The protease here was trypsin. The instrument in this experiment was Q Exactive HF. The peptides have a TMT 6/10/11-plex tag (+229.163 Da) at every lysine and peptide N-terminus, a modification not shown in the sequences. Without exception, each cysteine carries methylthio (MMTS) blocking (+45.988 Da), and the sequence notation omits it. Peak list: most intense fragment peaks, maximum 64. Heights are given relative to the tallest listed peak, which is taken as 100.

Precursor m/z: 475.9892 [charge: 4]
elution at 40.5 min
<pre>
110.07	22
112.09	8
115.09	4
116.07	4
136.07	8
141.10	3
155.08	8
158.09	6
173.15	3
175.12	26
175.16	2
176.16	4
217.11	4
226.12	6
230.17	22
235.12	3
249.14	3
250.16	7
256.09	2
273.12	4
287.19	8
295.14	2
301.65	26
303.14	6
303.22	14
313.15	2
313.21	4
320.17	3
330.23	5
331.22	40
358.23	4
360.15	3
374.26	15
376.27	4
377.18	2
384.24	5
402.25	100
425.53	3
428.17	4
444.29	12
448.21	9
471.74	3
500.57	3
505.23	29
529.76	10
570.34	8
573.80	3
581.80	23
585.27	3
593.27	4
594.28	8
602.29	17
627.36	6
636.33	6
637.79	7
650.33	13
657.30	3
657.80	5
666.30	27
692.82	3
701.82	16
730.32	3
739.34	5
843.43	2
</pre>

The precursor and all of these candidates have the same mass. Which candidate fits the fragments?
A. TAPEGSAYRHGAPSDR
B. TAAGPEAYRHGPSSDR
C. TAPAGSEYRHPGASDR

The answer is C. Count the b and y ions that match: 13 for A, 9 for B and 21 for C.

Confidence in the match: 99%
Identified fragments: y1 at 175.12, y3 at 377.18, y4 at 448.21, y5 at 505.23, y6 at 602.29, y6^2+ at 301.65, y7 at 739.34, y9^2+ at 529.76, y10^2+ at 594.28, y11^2+ at 637.79, y11^3+ at 425.53, y12^2+ at 666.30, y13^2+ at 701.82, y14^3+ at 500.57, b1 at 331.22, b2 at 402.25, b4 at 570.34, b5 at 627.36, b7 at 843.43, b9^2+ at 581.80, b10^2+ at 650.33, y1-17 at 158.09, y2-17 at 273.12, y3-17 at 360.15, y12-18^2+ at 657.30, y12-17^2+ at 657.80, y13-18^2+ at 692.82, b2-18 at 384.24, a1 at 303.22, a2 at 374.26, precursor-17^4+ at 471.74, int. PG at 155.08, int. PAG at 226.12, int. HP at 235.12, int. PAGS at 313.15, int. YR at 320.17, int. PGASD at 428.17, imm(H) at 110.07, imm(R-17) at 112.09, imm(Y) at 136.07, intact tag at 230.17